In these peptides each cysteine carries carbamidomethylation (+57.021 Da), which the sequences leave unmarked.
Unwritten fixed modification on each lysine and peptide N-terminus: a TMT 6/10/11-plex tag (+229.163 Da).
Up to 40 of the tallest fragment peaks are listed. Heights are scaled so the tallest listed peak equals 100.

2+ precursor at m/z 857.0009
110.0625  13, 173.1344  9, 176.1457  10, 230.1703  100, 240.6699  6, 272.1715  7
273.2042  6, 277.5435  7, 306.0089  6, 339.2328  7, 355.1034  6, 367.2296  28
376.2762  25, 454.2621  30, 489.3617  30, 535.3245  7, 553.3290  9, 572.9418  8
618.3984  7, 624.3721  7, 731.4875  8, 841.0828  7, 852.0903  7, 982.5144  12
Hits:
1. HSVATAADLELK: 0.99
Molecular formula: C70[13C]8H131N17[15N]2O23
Monoisotopic mass: 1711.9874 Da
Precursor mass error: -0.1 ppm
Intensity explained: 75%
Taxon: Homo sapiens
Neutral mass: 1711.987 Da
Order not shown by the fragments: T5-D8
Assignments: 376.2762 is y1+, 489.3617 is y2+, 618.3984 is y3+, 731.4875 is y4+, 367.2296 is b1+, 454.2621 is b2+, 553.3290 is b3+, 624.3721 is b4+, 982.5144 is b8+, 535.3245 is b3-H2O+, 339.2328 is a1+, 230.1703 is cleaved tag

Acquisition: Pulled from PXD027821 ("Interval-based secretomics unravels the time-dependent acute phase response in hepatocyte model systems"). Organism(s): Homo sapiens. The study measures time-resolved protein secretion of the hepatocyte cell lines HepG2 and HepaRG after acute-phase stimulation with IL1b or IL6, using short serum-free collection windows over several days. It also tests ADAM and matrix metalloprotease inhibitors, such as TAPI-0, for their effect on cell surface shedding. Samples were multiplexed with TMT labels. Conditions of this sample: material: secretome (cell culture supernatant). The digesting enzyme was trypsin. The data come from Q Exactive.